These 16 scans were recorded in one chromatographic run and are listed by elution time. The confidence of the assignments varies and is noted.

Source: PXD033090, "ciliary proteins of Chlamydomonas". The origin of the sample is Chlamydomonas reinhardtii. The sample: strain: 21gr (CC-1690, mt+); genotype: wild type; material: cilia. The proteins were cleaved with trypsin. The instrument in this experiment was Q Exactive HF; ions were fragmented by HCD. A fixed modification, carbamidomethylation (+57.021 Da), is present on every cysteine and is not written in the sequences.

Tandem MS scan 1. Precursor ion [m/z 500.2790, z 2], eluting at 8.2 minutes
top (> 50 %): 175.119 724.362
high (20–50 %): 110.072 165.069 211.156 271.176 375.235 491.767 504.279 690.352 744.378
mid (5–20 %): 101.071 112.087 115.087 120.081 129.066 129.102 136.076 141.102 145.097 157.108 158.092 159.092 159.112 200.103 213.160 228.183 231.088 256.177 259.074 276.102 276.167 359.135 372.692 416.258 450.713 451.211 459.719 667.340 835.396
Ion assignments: y(1) 175.119, y(6) 744.378, y(6)²⁺ 372.692, b(2) 256.177, y(1)-H2O 157.108, y(1)-NH3 158.092, a(2) 228.183, p-NH3²⁺ 491.767, immonium Q 101.071, immonium R-NH3 112.087, immonium W 159.092
Putative peptide: RVPQGTWR
Conf.: fairly high

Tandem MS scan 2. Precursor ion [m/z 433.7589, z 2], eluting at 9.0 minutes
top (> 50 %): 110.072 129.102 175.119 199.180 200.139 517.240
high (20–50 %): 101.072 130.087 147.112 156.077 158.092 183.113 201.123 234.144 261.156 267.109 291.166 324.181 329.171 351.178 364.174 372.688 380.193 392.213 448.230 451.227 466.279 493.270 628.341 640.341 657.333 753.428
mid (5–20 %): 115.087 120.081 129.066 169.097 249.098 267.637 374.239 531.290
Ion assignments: y(1) 147.112, y(2) 261.156, y(3) 374.239, y(5) 640.341, y(6) 753.428, y(1)-H2O 129.102, y(1)-NH3 130.087, a(2) 199.180, int(LEH) 380.193, immonium H 110.072
Putative peptide: ILEHLNK
Conf.: high
Further peaks fit a co-eluting peptide: AHAAPPEPSTPAR, charge 3, m/z 434.56; its peaks: y(1) 175.119, b(4) 351.178, b(5) 448.230, y(5) 531.290, y(6) 628.341

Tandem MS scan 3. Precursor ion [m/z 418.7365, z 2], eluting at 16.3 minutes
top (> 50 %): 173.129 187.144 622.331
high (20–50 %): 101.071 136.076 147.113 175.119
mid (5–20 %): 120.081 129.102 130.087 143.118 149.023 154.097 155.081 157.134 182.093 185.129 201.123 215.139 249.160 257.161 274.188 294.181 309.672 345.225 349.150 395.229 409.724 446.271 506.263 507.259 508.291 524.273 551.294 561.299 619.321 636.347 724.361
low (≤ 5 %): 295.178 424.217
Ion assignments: y(1) 175.119, y(2) 274.188, y(4) 551.294, y(5) 622.331, b(2) 215.139, y(2)-NH3 257.161, a(2) 187.144, int(LA-CO) 157.134, int(LA) 185.129, int(AYN) 349.150, immonium Y 136.076
Putative peptide: TLAYNVR
Conf.: medium
Also possible: SLQYAVR (very low)
The fragments do not clearly separate these candidates.

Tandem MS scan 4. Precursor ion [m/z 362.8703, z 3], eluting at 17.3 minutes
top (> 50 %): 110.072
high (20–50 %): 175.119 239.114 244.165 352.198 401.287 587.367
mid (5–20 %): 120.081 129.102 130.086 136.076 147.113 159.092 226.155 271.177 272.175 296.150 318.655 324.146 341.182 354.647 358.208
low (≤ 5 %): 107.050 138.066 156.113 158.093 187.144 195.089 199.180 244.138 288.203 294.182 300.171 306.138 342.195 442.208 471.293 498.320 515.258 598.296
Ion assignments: y(1) 147.113, y(2) 244.165, y(3) 358.208, y(4) 471.293, b(2) 239.114, b(3) 352.198, b(4) 515.258, y(1)-H2O 129.102, y(1)-NH3 130.086, y(2)-H2O 226.155, y(3)-NH3 341.182, b(5)-H2O 598.296, immonium H 110.072, immonium Y 136.076
Putative peptide: THLYTINPK
Conf.: high

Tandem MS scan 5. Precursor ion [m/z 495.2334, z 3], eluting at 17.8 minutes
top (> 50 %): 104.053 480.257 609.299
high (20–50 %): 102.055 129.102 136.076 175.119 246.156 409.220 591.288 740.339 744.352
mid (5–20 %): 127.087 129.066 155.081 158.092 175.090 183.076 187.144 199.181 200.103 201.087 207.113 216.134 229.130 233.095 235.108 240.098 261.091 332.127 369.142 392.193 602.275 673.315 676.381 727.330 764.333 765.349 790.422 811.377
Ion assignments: y(1) 175.119, y(2) 246.156, y(3) 409.220, y(4) 480.257, y(5) 609.299, y(6) 740.339, y(7) 811.377, b(2) 216.134, b(5) 602.275, b(6) 673.315, b(7) 744.352, y(1)-NH3 158.092, y(2)-NH3 229.130, y(3)-NH3 392.193, y(5)-H2O 591.288, b(7)-NH3 727.330, int(EA-H2O) 183.076, int(EA) 201.087, int(AY-CO) 207.113, int(ME-CO) 233.095, int(AY) 235.108, int(ME) 261.091, int(AME) 332.127, immonium E 102.055, immonium M 104.053, immonium Y 136.076
Putative peptide: SKEQEAAMEAYAR
Conf.: high

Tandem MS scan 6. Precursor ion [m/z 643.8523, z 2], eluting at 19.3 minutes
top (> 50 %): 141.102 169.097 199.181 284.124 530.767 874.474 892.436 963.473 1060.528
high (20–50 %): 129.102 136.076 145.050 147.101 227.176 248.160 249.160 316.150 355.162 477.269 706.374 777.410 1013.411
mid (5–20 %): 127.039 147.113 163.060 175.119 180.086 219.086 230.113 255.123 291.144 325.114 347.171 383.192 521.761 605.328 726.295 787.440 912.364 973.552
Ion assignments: y(1) 147.113, y(2) 248.160, y(4) 477.269, y(5) 605.328, y(6) 706.374, y(7) 777.410, y(8) 892.436, y(9) 963.473, y(10) 1060.528, y(10)²⁺ 530.767, b(2) 227.176, y(1)-H2O 129.102, y(10)-H2O²⁺ 521.761, a(2) 199.181, int(PA-CO) 141.102, int(PA) 169.097, int(TQ) 230.113, int(PAD) 284.124, int(PADA) 355.162
Putative peptide: ILPADATQTQTK
Conf.: high

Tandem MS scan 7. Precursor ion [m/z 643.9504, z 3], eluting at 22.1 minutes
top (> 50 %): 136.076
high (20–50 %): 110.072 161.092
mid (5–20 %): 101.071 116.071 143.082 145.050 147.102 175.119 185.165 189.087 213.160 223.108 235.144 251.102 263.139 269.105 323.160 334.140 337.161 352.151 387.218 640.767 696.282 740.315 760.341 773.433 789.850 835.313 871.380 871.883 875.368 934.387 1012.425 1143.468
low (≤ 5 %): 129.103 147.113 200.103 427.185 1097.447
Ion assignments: y(1) 175.119, y(6)²⁺ 323.160, y(7) 760.341, y(8) 875.368, y(9) 1012.425, y(10) 1143.468, y(11)²⁺ 640.767, y(13)²⁺ 740.315, y(14)²⁺ 789.850, y(15)²⁺ 871.380, b(2) 189.087, b(3) 352.151, y(12)-NH3²⁺ 696.282, b(3)-H2O 334.140, a(2) 161.092, int(AQ) 200.103, int(SY-CO) 223.108, int(YV-CO) 235.144, int(SY) 251.102, int(YV) 263.139, int(HM) 269.105, int(AQH) 337.161, immonium Q 101.071, immonium H 110.072, immonium Y 136.076, y(15)²⁺ M+1 871.883
Putative peptide: TSYVAQHMHDDPGMNAR
Conf.: high

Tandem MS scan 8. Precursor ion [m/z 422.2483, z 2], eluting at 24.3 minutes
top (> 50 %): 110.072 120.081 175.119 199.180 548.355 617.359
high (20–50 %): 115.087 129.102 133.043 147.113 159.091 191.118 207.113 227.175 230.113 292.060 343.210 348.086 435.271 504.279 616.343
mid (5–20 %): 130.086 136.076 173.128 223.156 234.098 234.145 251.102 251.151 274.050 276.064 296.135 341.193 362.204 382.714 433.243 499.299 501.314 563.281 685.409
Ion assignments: y(1) 175.119, y(3) 435.271, y(4) 548.355, y(5) 685.409, y(5)²⁺ 343.210, b(3) 296.135, immonium H 110.072, immonium F 120.081
Putative peptide: GTHLLFR
Conf.: fairly high

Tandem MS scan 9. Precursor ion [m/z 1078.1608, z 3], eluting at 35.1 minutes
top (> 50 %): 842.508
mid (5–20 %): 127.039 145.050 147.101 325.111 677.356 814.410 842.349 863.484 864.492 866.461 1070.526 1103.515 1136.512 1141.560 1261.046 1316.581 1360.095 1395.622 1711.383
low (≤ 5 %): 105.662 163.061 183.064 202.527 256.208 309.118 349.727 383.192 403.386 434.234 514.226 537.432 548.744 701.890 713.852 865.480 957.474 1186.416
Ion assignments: y(4) 434.234, y(7) 677.356, y(8) 814.410, y(11) 1070.526, y(12) 1141.560, y(22)²⁺ 1103.515, y(27)²⁺ 1360.095, y(28)²⁺ 1395.622, b(7) 514.226
Putative peptide: GGGEAAAAQGQEHAQEGEVQADAGAQHATAGTTR
Conf.: low

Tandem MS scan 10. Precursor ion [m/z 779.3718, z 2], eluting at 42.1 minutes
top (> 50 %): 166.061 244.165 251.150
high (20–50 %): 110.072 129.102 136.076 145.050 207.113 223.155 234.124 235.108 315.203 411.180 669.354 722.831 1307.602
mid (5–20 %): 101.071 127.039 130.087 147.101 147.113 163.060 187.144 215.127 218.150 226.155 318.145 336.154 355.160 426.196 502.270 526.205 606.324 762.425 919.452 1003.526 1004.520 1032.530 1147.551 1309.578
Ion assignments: y(1) 147.113, y(2) 244.165, y(3) 315.203, y(6) 669.354, y(8) 919.452, y(9) 1032.530, y(10) 1147.551, y(11) 1307.602, y(12)²⁺ 722.831, b(2) 251.150, b(3) 411.180, b(4) 526.205, y(1)-H2O 129.102, y(1)-NH3 130.087, y(2)-H2O 226.155, a(2) 223.155, int(PEQ) 355.160, int(PEQA) 426.196, immonium Q 101.071, immonium H 110.072, immonium Y 136.076
Putative peptide: IHCDLSYPEQAPK
Conf.: high

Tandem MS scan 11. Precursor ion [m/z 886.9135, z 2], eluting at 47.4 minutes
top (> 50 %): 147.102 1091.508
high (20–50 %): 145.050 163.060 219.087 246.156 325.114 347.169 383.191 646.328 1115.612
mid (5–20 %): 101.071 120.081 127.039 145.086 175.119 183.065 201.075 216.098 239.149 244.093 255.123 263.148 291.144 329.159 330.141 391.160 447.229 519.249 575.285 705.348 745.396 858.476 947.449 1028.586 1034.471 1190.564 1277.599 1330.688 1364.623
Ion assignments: y(1) 175.119, y(2) 246.156, y(5) 519.249, y(7) 705.348, y(10) 947.449, y(11) 1034.471, y(12) 1091.508, y(13) 1190.564, y(14) 1277.599, y(15) 1364.623, b(3)-H2O 244.093, b(4)-H2O 391.160, int(SGA) 216.098, int(SGAN) 330.141, immonium F 120.081
Putative peptide: SSSFSSVGSGANSVASDAR
Conf.: fairly high
Further peaks fit a co-eluting peptide: LSQNSQSGLLVAQGGSAR, charge 2, m/z 886.97; its peaks: y(5) 447.229, y(6) 575.285, y(8) 745.396, y(9) 858.476, y(12) 1115.612

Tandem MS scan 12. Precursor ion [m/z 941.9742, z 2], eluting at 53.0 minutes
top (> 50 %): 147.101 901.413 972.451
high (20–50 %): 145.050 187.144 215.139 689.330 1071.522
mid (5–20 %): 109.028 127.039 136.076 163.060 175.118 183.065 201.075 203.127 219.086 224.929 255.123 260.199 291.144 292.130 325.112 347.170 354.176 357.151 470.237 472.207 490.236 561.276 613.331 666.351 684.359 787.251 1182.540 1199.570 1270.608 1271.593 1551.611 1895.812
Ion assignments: y(1) 175.118, y(6) 490.236, y(7) 561.276, y(8) 689.330, y(10) 901.413, y(11) 972.451, y(12) 1071.522, y(13) 1199.570, y(14) 1270.608, b(2) 215.139, b(6) 613.331, b(7) 684.359, y(13)-NH3 1182.540, b(7)-H2O 666.351, a(2) 187.144, int(GNNA) 357.151
Putative peptide: TLLGNNAQVAPDQAGGGSGR
Conf.: high

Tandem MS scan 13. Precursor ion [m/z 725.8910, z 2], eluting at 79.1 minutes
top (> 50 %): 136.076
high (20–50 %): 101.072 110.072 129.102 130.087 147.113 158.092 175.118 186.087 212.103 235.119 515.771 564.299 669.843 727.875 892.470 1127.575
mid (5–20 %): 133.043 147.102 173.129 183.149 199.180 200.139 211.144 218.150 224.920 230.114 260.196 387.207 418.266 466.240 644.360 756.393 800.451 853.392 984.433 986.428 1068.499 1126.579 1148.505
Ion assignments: y(1) 147.113, y(2) 218.150, y(4) 418.266, y(6) 644.360, y(8) 892.470, y(10) 1126.579, b(2) 211.144, y(1)-H2O 129.102, y(1)-NH3 130.087, y(2)-H2O 200.139, a(2) 183.149, immonium H 110.072
Putative peptide: LPNPHFTPELSAK
Conf.: high

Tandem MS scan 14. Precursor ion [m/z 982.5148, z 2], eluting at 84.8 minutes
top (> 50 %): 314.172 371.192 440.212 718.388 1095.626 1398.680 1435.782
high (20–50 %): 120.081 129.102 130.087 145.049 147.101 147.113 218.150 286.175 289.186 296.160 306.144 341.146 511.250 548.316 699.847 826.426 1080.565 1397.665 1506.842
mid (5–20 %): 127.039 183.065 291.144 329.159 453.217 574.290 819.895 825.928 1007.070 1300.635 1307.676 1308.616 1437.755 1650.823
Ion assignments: y(1) 147.113, y(2) 218.150, y(3) 289.186, y(11) 1095.626, y(11)²⁺ 548.316, y(15) 1435.782, y(15)²⁺ 718.388, y(18)²⁺ 825.928, b(3) 314.172, b(4) 371.192, y(1)-H2O 129.102, y(1)-NH3 130.087, b(3)-H2O 296.160, b(5)-H2O 440.212, b(6)-H2O 511.250, a(3) 286.175, int(PGAD) 341.146, y(18)²⁺ M+1 826.426
Putative peptide: (ac)-ASIGSAPGADPLRPSANAAAK
Conf.: fairly high

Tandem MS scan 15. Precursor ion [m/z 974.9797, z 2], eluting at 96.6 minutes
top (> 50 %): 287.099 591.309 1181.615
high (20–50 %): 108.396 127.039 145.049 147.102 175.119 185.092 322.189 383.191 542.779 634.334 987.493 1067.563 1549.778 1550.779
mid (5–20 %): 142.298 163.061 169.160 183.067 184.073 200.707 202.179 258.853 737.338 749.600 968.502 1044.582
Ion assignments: y(1) 175.119, y(6) 634.334, y(10) 987.493, y(11)²⁺ 542.779, y(12) 1181.615, y(12)²⁺ 591.309, y(16) 1549.778, b(3) 287.099, int(PS) 185.092, y(16) M+1 1550.779
Putative peptide: DGNLPSPSPPPGQAPSAFGR
Conf.: fairly high

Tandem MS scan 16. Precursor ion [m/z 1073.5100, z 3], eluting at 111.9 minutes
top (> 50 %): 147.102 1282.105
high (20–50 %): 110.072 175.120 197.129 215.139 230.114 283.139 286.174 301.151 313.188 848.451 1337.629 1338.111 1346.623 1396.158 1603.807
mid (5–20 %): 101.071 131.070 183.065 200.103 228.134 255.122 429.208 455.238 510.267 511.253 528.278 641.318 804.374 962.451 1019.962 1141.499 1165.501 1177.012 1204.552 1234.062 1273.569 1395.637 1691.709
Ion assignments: y(1) 175.120, y(11) 1204.552, y(17)²⁺ 962.451, y(18)²⁺ 1019.962, y(21)²⁺ 1141.499, y(22)²⁺ 1177.012, y(24)²⁺ 1282.105, y(26)²⁺ 1395.637, b(3) 200.103, b(4) 301.151, b(5) 429.208, b(6) 528.278, y(24)-NH3²⁺ 1273.569, b(4)-H2O 283.139, b(6)-H2O 510.267, b(6)-NH3 511.253, b(9)-H2O 848.451, a(2) 101.071, int(QV) 228.134, int(TQ) 230.114, int(LAGA) 313.188, immonium H 110.072
Putative peptide: AGATQVQPLAGADDFFGRPDMMAGNSVTHTR
Conf.: fairly high